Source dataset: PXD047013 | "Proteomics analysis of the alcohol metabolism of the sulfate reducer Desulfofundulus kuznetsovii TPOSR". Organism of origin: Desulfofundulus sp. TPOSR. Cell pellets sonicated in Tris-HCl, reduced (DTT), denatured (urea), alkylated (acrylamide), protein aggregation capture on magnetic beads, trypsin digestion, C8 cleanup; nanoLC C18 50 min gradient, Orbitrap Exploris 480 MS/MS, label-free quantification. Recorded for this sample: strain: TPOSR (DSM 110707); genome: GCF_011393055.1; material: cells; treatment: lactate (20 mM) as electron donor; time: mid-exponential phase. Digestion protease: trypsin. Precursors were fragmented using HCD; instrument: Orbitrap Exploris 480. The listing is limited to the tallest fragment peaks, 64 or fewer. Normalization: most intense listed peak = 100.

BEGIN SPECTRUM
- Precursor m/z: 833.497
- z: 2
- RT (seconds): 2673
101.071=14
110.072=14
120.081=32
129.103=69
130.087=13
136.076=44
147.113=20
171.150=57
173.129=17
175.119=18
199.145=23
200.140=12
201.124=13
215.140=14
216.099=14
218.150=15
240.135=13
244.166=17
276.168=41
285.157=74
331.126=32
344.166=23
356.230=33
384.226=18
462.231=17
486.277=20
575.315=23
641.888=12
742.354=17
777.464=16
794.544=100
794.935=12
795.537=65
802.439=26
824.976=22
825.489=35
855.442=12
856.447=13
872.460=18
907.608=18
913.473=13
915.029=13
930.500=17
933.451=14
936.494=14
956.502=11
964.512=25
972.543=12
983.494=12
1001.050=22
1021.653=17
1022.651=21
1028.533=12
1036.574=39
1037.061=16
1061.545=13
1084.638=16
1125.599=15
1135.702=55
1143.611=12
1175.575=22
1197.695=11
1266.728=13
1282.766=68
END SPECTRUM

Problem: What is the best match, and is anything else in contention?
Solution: LGNVFNNIPRPLLAK - 0.99

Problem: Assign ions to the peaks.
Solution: y(1) 147.113, y(2) 218.150, y(8) 907.608, y(9) 1021.653, y(10) 1135.702, y(11) 1282.766, y(11)^2 641.888, b(3) 285.157, b(4) 384.226, b(8) 872.460, y(1)-18 129.103, y(1)-17 130.087, y(2)-18 200.140, y(2)-17 201.124, b(7)-17 742.354, b(8)-17 855.442, a(4) 356.230, parent-17^2 824.976, imm. F 120.081, b(8)-17 iso1 856.447, y(9) iso1 1022.651

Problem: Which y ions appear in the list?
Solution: y1, y2, y8, y9, y10 and y11.